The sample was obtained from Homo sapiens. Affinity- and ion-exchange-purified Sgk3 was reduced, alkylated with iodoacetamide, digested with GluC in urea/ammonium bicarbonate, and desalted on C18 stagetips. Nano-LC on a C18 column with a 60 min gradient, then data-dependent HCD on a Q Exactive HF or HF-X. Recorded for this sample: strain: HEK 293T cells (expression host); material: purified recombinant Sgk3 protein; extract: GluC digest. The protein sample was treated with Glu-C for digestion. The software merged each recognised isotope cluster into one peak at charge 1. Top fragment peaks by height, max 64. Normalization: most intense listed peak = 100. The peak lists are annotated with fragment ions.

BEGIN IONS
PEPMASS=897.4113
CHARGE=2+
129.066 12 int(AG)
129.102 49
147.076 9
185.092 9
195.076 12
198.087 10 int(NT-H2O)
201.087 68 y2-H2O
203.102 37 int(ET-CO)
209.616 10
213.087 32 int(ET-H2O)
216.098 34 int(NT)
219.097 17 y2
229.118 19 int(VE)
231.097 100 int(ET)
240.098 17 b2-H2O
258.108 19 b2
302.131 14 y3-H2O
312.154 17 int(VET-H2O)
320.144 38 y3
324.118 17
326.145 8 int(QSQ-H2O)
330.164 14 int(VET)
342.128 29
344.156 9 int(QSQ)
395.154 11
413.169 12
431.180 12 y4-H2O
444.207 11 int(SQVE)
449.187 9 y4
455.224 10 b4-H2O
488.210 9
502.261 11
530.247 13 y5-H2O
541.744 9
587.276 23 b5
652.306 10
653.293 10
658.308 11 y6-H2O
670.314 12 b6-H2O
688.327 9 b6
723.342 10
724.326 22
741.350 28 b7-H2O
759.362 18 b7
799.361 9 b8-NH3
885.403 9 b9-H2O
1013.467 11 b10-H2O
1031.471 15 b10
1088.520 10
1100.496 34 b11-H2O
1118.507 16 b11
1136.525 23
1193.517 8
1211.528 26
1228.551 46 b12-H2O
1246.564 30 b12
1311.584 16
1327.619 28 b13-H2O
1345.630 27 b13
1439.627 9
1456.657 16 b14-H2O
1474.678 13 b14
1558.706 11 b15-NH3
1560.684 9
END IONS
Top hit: EQKSNTAGSQSQVETEA
Conf.: secure, 99%
Other possibilities: nothing close
PTMs: none
Mass error: +0.3 ppm
Share of listed intensity explained: 72%
Cleavages seen: 10 of 16
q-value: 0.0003
Species: Homo sapiens